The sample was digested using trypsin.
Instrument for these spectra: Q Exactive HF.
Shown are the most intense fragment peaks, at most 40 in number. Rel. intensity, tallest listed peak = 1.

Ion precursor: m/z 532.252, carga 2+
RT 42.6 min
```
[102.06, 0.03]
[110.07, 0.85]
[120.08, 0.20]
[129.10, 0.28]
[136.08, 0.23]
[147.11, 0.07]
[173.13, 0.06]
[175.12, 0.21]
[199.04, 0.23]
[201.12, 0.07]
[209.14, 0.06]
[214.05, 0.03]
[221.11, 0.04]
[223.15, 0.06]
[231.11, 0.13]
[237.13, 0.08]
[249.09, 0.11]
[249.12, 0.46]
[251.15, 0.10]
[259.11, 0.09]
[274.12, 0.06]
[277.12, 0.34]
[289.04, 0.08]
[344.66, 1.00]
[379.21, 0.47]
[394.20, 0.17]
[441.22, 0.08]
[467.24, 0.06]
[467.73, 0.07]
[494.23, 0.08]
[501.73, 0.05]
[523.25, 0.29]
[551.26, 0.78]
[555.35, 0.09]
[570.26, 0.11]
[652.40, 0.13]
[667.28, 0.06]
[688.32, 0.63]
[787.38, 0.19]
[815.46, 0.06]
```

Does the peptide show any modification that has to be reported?
No modifications to list.

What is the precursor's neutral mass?
1062.489 Da. Working: subtract the proton mass 1.00728 from the m/z, then multiply by 2.

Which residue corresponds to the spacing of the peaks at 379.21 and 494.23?
A residue mass of 115.03, that of aspartate (D), matches the observed gap of 115.02.

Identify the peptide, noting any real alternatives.
- EFVHGDFGR: 99%

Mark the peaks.
y6²⁺: 344.66
H immonium: 110.07
y5: 551.26
y6: 688.32
y3: 379.21
a2: 249.12
b2: 277.12
precursor-H2O²⁺: 523.25
y1: 175.12
F immonium: 120.08
y7: 787.38
y7²⁺: 394.20
b5: 570.26
b2-H2O: 259.11
internal-VH: 237.13
y4: 494.23
internal-FVHG: 441.22
y8²⁺: 467.73
b6-H2O: 667.28
internal-VH-CO: 209.14
a1: 102.06

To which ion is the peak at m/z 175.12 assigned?
m/z 175.12 represents y1, namely the last residue (R), charge 1+.

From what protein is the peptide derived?
tRNA pseudouridine synthase Pus10 (Pus10, Q9D3U0), residues 486 to 494.